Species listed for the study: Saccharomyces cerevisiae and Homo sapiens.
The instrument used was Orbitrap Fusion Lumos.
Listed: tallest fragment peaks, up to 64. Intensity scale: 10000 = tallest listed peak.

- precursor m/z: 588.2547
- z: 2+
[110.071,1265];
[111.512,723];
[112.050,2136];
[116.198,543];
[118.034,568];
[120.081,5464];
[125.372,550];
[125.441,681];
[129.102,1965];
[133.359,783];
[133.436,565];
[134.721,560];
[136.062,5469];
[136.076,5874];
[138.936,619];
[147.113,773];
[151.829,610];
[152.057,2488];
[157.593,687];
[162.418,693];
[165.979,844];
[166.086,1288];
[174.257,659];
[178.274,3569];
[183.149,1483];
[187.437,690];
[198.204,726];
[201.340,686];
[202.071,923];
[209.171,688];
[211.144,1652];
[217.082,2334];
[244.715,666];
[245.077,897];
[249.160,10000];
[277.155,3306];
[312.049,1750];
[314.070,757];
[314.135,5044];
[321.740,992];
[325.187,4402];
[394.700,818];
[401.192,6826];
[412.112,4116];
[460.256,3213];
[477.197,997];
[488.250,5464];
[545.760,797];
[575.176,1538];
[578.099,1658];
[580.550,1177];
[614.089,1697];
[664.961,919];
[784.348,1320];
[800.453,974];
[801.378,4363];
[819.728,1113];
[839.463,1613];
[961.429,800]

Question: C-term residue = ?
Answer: Glutamate, i.e. E.

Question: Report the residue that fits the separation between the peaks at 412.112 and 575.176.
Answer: That is a gap of 163.064, so it matches tyrosine (Y) (residue mass 163.063).

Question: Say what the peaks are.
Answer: 412.112 [y3] | 575.176 [y4] | 277.155 [b2] | 217.082 [y2-98] | 314.135 [y3-98] | 477.197 [y4-98] | 801.378 [y7-98] | 249.160 [a2] | 325.187 [int PLN] | 488.250 [int PLNY] | 136.076 [imm(Y)]

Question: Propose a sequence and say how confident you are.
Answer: YLPLNYPS[Phospho]E (high)

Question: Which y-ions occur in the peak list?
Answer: y3 and y4.

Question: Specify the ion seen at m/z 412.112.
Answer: The peak at m/z 412.112 belongs to y3, i.e. the last 3 residues (PSE), charge 1+.

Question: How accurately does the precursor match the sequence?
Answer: m/z calculated: 588.2547. Resulting error: +0.1 ppm.

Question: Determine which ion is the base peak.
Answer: The signal at m/z 249.160 corresponds to a2, namely the first 2 residues (YL), charge 1+, minus CO.